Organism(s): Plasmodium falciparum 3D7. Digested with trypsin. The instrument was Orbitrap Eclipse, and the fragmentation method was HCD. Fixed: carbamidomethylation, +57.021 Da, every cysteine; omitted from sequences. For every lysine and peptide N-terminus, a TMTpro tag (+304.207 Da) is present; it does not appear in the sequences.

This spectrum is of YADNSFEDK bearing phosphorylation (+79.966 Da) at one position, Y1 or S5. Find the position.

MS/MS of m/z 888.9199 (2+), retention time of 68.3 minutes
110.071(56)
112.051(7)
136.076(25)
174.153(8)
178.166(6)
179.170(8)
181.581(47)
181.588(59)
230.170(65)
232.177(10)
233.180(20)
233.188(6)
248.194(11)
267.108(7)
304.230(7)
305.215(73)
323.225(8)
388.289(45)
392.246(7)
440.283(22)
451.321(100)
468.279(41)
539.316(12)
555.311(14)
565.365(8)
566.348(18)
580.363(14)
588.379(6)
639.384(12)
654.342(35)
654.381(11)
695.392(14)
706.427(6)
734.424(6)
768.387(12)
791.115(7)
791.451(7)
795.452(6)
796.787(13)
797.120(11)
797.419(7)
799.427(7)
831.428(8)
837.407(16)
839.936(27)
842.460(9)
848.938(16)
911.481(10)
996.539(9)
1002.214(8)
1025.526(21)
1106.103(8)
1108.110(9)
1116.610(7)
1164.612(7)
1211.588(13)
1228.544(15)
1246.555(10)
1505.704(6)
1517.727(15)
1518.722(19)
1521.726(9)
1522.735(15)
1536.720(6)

Site = S5; peptide = YADNS[Phospho]FEDK. b_1 at 468.279, b_2 at 539.316 and b_3 at 654.342 can be explained by S5 but not by Y1.

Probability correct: 99%
Peak assignments: 136.08 immonium Y | 305.22 cleaved tag | 440.28 a_1 | 451.32 y_1 | 468.28 b_1 | 539.32 b_2 | 566.35 y_2 | 654.34 b_3 | 695.39 y_3 | 768.39 b_4 | 837.41 b_5-H3PO4 | 839.94 precursor-H3PO4(2+) | 842.46 y_4 | 911.48 y_5-H3PO4 | 1025.53 y_6-H3PO4 | 1211.59 y_8-H3PO4 | 1228.54 b_8-H3PO4